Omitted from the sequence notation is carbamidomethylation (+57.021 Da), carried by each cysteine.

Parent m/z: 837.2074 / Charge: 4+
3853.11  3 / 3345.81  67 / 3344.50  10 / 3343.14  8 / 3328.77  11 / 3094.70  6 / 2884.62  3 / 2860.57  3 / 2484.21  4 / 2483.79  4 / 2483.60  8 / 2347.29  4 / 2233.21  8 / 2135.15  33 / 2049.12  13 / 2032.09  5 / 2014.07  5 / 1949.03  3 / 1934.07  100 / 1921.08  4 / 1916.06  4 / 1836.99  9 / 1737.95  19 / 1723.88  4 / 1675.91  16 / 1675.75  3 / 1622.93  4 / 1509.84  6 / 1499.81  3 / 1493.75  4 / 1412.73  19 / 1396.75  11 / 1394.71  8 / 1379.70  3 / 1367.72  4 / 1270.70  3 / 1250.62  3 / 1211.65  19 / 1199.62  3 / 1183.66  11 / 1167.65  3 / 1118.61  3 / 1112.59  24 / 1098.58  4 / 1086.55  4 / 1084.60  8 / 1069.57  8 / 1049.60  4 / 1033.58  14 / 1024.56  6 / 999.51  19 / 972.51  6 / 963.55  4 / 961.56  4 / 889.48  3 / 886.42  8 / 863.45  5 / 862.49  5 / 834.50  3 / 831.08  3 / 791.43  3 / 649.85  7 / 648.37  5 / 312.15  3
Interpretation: YSPHCKLLIVSNPVDILTYVAWKISGFPK
Match probability: 0.90
Modified residues: only the fixed ones | Formula: C159H245N37O40S | Calculated monoisotopic mass: 3344.7995 Da | Precursor error: +0.3 ppm | Source protein: L-lactate dehydrogenase A chain (Ldha, P06151) | Position in protein: 127-155 | Protein's organism: Mus musculus | Observed mass: 3344.800 Da | Residues whose order the peaks leave open: Y1-L7, P13-V14, T18-V20, A21-K23, I24-K29
Ions assigned: 648.37 y6 | 1033.58 y9 | 1396.75 y12 | 1509.84 y13 | 1622.93 y14 | 1737.95 y15 | 1934.07 y17 | 1024.56 y18 2+ | 2135.15 y19 | 2347.29 y21 | 886.42 b7 | 999.51 b8 | 1112.59 b9 | 1211.65 b10 | 649.85 b11 2+ | 1412.73 b12 | 1723.88 b15 | 1916.06 y17-H2O | 1394.71 b12-H2O | 1098.58 b19-H2O 2+ | 1084.60 a9 | 1183.66 a10 | 3345.81 precursor | 312.15 int(PVD)

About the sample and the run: Origin (species): Mus musculus. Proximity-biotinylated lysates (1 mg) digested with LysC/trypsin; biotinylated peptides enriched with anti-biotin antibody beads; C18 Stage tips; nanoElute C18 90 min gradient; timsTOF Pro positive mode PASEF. The sample: treatment: proximity-dependent biotinylation of Lima1 interactors; extract: anti-biotin antibody enrichment of biotinylated peptides. Proteins were proteolysed with trypsin. Spectrometer: timsTOF Pro. The peak lists were processed by MaxQuant, which moves fragments of known charge to their 1+ m/z.